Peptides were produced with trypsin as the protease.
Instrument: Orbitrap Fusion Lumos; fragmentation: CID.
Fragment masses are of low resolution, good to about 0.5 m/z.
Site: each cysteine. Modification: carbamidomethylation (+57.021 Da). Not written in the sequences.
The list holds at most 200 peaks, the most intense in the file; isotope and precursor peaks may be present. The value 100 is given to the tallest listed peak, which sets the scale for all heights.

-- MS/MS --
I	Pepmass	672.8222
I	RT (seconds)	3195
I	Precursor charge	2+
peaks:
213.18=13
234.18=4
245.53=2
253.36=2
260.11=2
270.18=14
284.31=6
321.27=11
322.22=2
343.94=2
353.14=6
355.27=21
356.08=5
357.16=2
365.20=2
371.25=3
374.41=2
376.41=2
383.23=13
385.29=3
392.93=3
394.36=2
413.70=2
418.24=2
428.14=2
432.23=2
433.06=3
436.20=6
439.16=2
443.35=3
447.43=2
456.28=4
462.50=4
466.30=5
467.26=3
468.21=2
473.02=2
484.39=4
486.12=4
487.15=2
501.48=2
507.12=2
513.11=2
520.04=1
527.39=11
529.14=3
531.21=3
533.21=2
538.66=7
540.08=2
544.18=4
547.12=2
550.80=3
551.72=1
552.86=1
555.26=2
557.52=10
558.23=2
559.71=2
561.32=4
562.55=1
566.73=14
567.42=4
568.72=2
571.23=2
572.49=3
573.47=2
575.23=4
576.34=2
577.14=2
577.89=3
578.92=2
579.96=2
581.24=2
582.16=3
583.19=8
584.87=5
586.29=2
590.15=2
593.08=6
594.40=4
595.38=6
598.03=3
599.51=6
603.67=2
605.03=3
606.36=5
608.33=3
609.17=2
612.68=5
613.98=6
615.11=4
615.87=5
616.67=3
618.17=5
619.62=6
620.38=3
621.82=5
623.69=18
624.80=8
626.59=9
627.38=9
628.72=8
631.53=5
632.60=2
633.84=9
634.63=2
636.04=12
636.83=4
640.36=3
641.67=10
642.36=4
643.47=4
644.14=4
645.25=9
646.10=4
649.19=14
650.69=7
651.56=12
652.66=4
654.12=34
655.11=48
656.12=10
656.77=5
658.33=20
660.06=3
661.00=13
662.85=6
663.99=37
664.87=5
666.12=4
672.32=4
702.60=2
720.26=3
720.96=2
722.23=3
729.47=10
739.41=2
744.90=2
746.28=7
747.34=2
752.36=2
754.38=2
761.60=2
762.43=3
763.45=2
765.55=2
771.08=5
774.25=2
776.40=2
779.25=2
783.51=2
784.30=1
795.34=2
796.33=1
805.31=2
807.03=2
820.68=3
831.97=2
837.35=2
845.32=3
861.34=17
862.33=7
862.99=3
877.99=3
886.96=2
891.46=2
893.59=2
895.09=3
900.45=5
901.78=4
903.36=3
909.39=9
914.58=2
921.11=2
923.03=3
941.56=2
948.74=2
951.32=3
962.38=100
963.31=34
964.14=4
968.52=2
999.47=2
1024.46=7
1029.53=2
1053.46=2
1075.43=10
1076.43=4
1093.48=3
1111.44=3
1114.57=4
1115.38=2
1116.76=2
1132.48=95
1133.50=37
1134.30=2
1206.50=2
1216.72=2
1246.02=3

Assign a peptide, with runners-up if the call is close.
VLGITDM(diox)FDSSK (confidence 90%)

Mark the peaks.
  234.18 y2
  321.27 y3
  436.20 y4
  583.19 y5
  746.28 y6
  861.34 y7
  962.38 y8
  1075.43 y9
  1132.48 y10
  566.73 y10++
  213.18 b2
  270.18 b3
  383.23 b4
  484.39 b5
  762.43 b7
  909.39 b8
  1024.46 b9
  1111.44 b10
  418.24 y4-H2O
  466.30 b5-H2O
  1093.48 b10-H2O
  355.27 a4
  456.28 a5
  663.99 precursor-H2O++
  747.34 y6 M+1
  862.33 y7 M+1
  963.31 y8 M+1
  1076.43 y9 M+1
  1133.50 y10 M+1

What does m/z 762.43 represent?
The peak at m/z 762.43 belongs to b7, i.e. the first 7 residues (VLGITDM), charge 1+.

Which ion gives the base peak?
Assignment for m/z 962.38: y8, i.e. the last 8 residues (TDMFDSSK), charge 1+.